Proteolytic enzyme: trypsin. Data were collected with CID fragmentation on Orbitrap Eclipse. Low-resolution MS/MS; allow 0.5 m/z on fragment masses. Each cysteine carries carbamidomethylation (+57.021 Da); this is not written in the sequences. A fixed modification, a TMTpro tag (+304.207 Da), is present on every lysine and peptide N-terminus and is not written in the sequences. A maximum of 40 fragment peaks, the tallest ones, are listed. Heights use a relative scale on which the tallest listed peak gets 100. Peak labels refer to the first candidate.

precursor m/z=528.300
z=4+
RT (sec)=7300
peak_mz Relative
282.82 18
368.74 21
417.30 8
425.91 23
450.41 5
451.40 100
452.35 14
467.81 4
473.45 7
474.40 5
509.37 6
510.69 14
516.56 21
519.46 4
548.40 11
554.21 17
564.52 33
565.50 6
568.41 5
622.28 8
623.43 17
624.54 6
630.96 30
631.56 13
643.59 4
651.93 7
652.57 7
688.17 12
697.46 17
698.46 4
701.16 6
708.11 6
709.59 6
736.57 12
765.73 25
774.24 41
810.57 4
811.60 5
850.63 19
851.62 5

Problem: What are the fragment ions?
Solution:
| m/z | ion |
|---|---|
| 451.40 | y1 +K |
| 564.52 | y2 +L |
| 282.82 | y2^2+ |
| 630.96 | y8^2+ |
| 688.17 | y9^2+ +N |
| 509.37 | b2 +GF |
| 623.43 | b3 +N |
| 736.57 | b4 +L |
| 850.63 | b5 +N |
| 425.91 | b5^2+ |
| 651.93 | b9^2+ |
| 709.59 | b10^2+ +D |
| 774.24 | b11^2+ +E |
| 452.35 | y1 isotope |
| 565.50 | y2 isotope |
| 624.54 | b3 isotope |
| 851.62 | b5 isotope |

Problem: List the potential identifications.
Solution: GFNLNPLNQDELK
Probability correct: 0.99
Other candidates: none

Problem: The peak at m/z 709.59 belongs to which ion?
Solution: Peak at m/z 709.59, assigned b10^2+: the first 10 residues (GFNLNPLNQD), charge 2+.

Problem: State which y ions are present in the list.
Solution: y1, y2, y8 and y9.

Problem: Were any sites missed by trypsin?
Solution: None were missed.